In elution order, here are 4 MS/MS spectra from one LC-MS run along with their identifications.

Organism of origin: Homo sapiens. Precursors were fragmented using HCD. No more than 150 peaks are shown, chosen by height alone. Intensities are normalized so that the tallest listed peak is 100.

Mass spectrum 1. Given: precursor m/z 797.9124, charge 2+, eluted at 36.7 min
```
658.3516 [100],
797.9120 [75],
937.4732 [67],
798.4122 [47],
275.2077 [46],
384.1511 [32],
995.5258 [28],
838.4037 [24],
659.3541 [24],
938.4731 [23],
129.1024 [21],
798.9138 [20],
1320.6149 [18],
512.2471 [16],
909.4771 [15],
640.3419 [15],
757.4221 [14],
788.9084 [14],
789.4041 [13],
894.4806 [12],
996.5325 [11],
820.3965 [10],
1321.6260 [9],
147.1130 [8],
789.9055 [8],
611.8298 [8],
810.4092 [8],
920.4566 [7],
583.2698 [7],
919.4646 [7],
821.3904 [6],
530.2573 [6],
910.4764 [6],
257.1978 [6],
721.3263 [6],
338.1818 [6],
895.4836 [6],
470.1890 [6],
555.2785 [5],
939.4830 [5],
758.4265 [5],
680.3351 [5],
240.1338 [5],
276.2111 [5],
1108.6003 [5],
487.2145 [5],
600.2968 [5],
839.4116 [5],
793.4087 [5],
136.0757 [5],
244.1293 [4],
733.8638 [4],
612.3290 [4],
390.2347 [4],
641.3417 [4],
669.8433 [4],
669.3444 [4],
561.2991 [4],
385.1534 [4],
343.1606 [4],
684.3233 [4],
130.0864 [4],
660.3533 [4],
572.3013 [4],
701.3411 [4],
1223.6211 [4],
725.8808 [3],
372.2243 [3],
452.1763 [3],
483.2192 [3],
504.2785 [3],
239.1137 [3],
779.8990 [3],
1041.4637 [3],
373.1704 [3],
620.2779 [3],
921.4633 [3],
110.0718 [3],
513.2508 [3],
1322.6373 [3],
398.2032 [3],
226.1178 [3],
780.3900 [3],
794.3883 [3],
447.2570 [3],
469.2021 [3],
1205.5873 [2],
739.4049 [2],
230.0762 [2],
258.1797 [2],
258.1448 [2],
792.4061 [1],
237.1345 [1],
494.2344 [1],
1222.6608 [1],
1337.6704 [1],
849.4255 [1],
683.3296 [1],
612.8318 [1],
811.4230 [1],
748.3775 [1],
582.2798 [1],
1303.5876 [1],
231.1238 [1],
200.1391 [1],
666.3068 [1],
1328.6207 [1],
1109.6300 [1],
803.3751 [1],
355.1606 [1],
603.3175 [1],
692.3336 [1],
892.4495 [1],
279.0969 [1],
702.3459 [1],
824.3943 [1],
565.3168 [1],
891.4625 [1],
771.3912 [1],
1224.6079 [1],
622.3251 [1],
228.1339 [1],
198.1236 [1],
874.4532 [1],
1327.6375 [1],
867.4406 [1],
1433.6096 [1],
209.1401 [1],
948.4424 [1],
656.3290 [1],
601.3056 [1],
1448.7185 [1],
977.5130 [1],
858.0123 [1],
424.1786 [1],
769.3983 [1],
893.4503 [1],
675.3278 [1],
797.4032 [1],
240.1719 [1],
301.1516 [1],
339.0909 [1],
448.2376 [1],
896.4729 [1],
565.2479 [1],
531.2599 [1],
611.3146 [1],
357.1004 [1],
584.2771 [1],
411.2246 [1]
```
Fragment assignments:
147.1130  y1 +K
275.2077  y2 +K
390.2347  y3 +N(deam)
447.2570  y4 +G
504.2785  y5 +G
561.2991  y6 +G
658.3516  y7 +P
757.4221  y8 +V
894.4806  y9 +H
995.5258  y10 +T
1108.6003  y11 +I
1222.6608  y12 +N
611.8298  y12^2+
1337.6704  y13 +D
669.3444  y13^2+
725.8808  y14^2+ +L
769.3983  y15^2+ +S
258.1448  b3 +GSL
373.1704  b4 +D
487.2145  b5 +N
600.2968  b6 +I
701.3411  b7 +T
838.4037  b8 +H
937.4732  b9 +V
1205.5873  b13
1320.6149  b14 +N(deam)
1448.7185  b15 +K
129.1024  y1-H2O
130.0864  y1-NH3
257.1978  y2-H2O
258.1797  y2-NH3
372.2243  y3-H2O
977.5130  y10-H2O
603.3175  y12-NH3^2+
240.1338  b3-H2O
355.1606  b4-H2O
469.2021  b5-H2O
470.1890  b5-NH3
583.2698  b6-NH3
683.3296  b7-H2O
684.3233  b7-NH3
820.3965  b8-H2O
919.4646  b9-H2O
920.4566  b9-NH3
1303.5876  b14-NH3
572.3013  a6
810.4092  a8
909.4771  a9
788.9084  precursor-H2O^2+
797.9120  precursor^2+
200.1391  NI-CO internal
209.1401  HV-CO internal
228.1339  NI internal
230.0762  DN internal
237.1345  HV internal
239.1137  TH internal
244.1293  N(deam)K internal
301.1516  GN(deam)K internal
338.1818  THV internal
343.1606  LDN internal
384.1511  PGGGN(deam) internal
512.2471  PGGGN(deam)K internal
110.0718  immonium H
276.2111  y2 isotope
385.1534  PGGGN(deam) internal isotope
513.2508  PGGGN(deam)K internal isotope
584.2771  b6-NH3 isotope
601.3056  b6 isotope
612.3290  y12^2+ isotope
612.8318  y12^2+ 2nd isotope
659.3541  y7 isotope
660.3533  y7 2nd isotope
669.8433  y13^2+ isotope
702.3459  b7 isotope
758.4265  y8 isotope
789.4041  precursor-H2O^2+ isotope
789.9055  precursor-H2O^2+ 2nd isotope
798.4122  precursor^2+ isotope
798.9138  precursor^2+ 2nd isotope
839.4116  b8 isotope
895.4836  y9 isotope
910.4764  a9 isotope
921.4633  b9-NH3 isotope
938.4731  b9 isotope
939.4830  b9 2nd isotope
996.5325  y10 isotope
1321.6260  b14 isotope
1322.6373  b14 2nd isotope
Top hit: GSLDNITHVPGGGN(deam)KK
ID confidence: 0.99
Other possibilities: nothing close

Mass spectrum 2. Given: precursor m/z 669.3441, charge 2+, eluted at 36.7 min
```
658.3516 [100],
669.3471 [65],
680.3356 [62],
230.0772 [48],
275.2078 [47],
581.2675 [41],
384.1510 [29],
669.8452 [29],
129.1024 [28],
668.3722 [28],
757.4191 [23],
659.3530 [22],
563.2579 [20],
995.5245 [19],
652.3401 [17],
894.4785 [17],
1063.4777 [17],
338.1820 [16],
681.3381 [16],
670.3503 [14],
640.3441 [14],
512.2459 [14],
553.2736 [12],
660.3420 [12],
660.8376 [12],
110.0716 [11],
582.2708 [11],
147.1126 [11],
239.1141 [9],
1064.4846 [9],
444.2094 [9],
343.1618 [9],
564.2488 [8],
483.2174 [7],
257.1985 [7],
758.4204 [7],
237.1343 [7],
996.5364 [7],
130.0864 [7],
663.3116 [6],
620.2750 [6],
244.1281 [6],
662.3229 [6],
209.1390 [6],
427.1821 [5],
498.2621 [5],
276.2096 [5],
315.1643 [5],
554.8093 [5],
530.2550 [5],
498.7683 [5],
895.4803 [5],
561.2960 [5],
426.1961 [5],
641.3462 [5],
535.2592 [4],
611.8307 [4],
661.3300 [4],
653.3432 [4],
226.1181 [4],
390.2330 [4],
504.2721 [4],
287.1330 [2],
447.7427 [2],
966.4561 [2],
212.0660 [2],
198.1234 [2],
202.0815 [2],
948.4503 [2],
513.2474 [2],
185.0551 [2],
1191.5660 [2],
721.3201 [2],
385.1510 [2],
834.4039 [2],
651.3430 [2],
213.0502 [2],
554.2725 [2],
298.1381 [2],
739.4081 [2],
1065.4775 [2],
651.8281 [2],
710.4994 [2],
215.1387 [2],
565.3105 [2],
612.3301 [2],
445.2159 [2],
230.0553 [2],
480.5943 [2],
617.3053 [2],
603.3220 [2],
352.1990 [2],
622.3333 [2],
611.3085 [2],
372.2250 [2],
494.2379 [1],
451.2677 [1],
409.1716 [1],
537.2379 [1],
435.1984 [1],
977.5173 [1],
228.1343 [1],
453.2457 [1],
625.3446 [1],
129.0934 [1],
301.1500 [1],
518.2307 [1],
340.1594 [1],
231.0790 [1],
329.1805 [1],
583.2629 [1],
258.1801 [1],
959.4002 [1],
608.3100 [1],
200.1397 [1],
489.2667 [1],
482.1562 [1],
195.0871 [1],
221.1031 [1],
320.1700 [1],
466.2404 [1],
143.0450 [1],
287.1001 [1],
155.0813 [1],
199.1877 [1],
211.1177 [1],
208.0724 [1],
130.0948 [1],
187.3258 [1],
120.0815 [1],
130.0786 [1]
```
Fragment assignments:
147.1126  y1 +K
275.2078  y2 +K
390.2330  y3 +N(deam)
504.2721  y5 +GG
561.2960  y6 +G
658.3516  y7 +P
757.4191  y8 +V
894.4785  y9 +H
447.7427  y9^2+
995.5245  y10 +T
498.2621  y10^2+
554.8093  y11^2+ +I
611.8307  y12^2+ +N
230.0772  b2 +DN
343.1618  b3 +I
444.2094  b4 +T
581.2675  b5 +H
680.3356  b6 +V
834.4039  b8 +PG
948.4503  b10 +GG
1063.4777  b11 +N(deam)
1191.5660  b12 +K
129.1024  y1-H2O
130.0864  y1-NH3
257.1985  y2-H2O
258.1801  y2-NH3
372.2250  y3-H2O
977.5173  y10-H2O
489.2667  y10-H2O^2+
603.3220  y12-NH3^2+
212.0660  b2-H2O
213.0502  b2-NH3
426.1961  b4-H2O
427.1821  b4-NH3
563.2579  b5-H2O
662.3229  b6-H2O
663.3116  b6-NH3
202.0815  a2
315.1643  a3
553.2736  a5
652.3401  a6
660.3420  precursor-H2O^2+
669.3471  precursor^2+
155.0813  PG internal
200.1397  NI-CO internal
209.1390  HV-CO internal
211.1177  TH-CO internal
215.1387  IT internal
221.1031  TH-H2O internal
228.1343  NI internal
237.1343  HV internal
239.1141  TH internal
244.1281  N(deam)K internal
287.1001  GGGN(deam) internal
301.1500  GN(deam)K internal
320.1700  THV-H2O internal
329.1805  NIT internal
338.1820  THV internal
352.1990  ITH internal
384.1510  PGGGN(deam) internal
451.2677  ITHV internal
466.2404  NITH internal
512.2459  PGGGN(deam)K internal
110.0716  immonium H
231.0790  b2 isotope
276.2096  y2 isotope
385.1510  PGGGN(deam) internal isotope
445.2159  b4 isotope
498.7683  y10^2+ isotope
513.2474  PGGGN(deam)K internal isotope
554.2725  a5 isotope
582.2708  b5 isotope
612.3301  y12^2+ isotope
653.3432  a6 isotope
659.3530  y7 isotope
660.8376  precursor-H2O^2+ isotope
669.8452  precursor^2+ isotope
670.3503  precursor^2+ 2nd isotope
681.3381  b6 isotope
758.4204  y8 isotope
895.4803  y9 isotope
996.5364  y10 isotope
1064.4846  b11 isotope
Top hit: DNITHVPGGGN(deam)KK
ID confidence: 0.99
Other possibilities: nothing close

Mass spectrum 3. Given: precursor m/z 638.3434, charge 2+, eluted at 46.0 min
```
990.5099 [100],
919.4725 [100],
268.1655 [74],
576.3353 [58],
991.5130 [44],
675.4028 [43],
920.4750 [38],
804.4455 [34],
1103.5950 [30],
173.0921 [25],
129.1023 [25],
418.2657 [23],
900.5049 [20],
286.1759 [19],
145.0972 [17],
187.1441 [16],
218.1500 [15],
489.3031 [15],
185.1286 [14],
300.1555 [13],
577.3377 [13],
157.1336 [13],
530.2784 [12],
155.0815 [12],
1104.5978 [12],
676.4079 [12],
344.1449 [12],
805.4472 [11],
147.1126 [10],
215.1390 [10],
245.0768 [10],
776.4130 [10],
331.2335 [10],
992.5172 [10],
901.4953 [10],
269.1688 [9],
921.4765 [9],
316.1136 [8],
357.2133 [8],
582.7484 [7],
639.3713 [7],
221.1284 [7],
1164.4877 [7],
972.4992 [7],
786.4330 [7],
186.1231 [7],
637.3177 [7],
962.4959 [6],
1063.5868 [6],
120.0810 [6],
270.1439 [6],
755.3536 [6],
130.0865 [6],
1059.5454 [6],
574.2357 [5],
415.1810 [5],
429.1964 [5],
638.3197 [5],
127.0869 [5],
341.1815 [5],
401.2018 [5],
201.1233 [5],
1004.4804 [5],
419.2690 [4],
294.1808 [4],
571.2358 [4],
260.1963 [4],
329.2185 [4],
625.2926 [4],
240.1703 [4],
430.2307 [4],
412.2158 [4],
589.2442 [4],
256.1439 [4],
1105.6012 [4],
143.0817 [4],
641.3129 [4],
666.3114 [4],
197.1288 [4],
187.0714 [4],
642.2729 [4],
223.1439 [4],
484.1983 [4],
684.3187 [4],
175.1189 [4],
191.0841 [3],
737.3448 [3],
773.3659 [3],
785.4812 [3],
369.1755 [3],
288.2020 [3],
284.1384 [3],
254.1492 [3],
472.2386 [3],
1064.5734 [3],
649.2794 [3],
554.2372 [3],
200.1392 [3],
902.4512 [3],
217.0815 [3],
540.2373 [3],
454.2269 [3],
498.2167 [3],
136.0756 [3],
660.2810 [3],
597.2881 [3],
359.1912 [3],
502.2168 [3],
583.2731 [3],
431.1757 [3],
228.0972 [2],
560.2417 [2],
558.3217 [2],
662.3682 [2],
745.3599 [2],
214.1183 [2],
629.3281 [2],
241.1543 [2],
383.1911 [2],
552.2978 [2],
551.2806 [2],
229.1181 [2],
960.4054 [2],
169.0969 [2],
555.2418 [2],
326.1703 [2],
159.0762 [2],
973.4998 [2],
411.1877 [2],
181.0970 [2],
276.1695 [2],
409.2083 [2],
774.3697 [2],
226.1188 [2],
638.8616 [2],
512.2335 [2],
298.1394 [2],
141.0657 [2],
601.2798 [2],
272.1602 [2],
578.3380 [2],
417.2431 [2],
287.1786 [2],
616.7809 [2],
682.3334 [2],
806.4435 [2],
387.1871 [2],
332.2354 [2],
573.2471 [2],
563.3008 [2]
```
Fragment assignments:
147.1126  y1 +K
218.1500  y2 +A
331.2335  y3 +L
418.2657  y4 +S
489.3031  y5 +A
576.3353  y6 +S
675.4028  y7 +V
804.4455  y8 +E
919.4725  y9 +D
990.5099  y10 +A
1103.5950  y11 +L
552.2978  y11^2+
173.0921  b2 +AT
286.1759  b3 +L
357.2133  b4 +A
472.2386  b5 +D
601.2798  b6 +E
129.1023  y1-H2O
130.0865  y1-NH3
200.1392  y2-H2O
201.1233  y2-NH3
558.3217  y6-H2O
786.4330  y8-H2O
902.4512  y9-NH3
972.4992  y10-H2O
155.0815  b2-H2O
268.1655  b3-H2O
454.2269  b5-H2O
583.2731  b6-H2O
682.3334  b7-H2O
145.0972  a2
329.2185  a4
141.0657  SA-H2O internal
157.1336  LA-CO internal
159.0762  SA internal
185.1286  LA internal
187.0714  AD internal
187.1441  TL-CO internal
197.1288  TL-H2O internal
215.1390  TL internal
217.0815  DE-CO internal
229.1181  EV internal
245.0768  DE internal
254.1492  ASL-H2O internal
272.1602  ASL internal
300.1555  LAD internal
316.1136  ADE internal
344.1449  DEV internal
359.1912  SASL internal
387.1871  EVSA internal
401.2018  TLAD internal
415.1810  ADEV internal
429.1964  LADE internal
431.1757  DEVS internal
269.1688  b3-H2O isotope
287.1786  b3 isotope
332.2354  y3 isotope
419.2690  y4 isotope
577.3377  y6 isotope
578.3380  y6 2nd isotope
676.4079  y7 isotope
805.4472  y8 isotope
806.4435  y8 2nd isotope
920.4750  y9 isotope
921.4765  y9 2nd isotope
973.4998  y10-H2O isotope
991.5130  y10 isotope
992.5172  y10 2nd isotope
1104.5978  y11 isotope
1105.6012  y11 2nd isotope
Top hit: ATLADEVSASLAK
ID confidence: 0.99
Other possibilities: nothing close

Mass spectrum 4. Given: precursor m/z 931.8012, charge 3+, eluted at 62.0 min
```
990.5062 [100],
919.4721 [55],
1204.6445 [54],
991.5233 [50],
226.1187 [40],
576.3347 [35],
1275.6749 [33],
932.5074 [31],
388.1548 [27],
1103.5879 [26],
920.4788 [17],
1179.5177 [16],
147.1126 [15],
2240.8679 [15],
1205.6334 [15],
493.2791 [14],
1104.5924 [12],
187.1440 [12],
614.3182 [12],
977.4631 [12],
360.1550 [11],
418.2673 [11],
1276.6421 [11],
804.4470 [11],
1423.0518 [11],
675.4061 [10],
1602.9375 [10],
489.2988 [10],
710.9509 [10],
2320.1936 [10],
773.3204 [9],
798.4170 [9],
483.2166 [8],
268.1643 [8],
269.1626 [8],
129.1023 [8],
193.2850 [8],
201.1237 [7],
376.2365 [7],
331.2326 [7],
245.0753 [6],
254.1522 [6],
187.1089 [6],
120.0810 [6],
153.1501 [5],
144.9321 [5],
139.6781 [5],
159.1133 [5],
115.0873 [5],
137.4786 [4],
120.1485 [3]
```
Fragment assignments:
147.1126  y1 +K
331.2326  y3 +LA
418.2673  y4 +S
489.2988  y5 +A
576.3347  y6 +S
675.4061  y7 +V
804.4470  y8 +E
919.4721  y9 +D
990.5062  y10 +A
1103.5879  y11 +L
1204.6445  y12 +T
1275.6749  y13 +A
187.1089  b2 +VS
977.4631  b10
1179.5177  b12 +DS
129.1023  y1-H2O
201.1237  y2-NH3
614.3182  b7-H2O
159.1133  a2
226.1187  PQ internal
245.0753  DE internal
920.4788  y9 isotope
1104.5924  y11 isotope
Top hit: VSSTGSIDMVDSPQLATLADEVSASLAK at M+1
ID confidence: 0.90
Other possibilities: nothing close